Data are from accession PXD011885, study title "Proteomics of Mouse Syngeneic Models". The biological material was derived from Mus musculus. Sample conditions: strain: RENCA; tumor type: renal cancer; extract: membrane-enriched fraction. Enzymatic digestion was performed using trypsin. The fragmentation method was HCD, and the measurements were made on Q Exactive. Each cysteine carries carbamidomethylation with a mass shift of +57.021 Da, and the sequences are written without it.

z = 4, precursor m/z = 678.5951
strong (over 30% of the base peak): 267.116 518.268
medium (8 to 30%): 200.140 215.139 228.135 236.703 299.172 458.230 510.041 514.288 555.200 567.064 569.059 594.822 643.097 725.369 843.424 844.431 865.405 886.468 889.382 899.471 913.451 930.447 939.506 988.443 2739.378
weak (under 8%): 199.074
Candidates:
1. ITGADPIFIDADFHSTAPGGPIGGQTR (0.60)
What each peak is: 215.139 [b2], 228.135 [internal IGG], 458.230 [b5], 518.268 [y5], 939.506 [y10]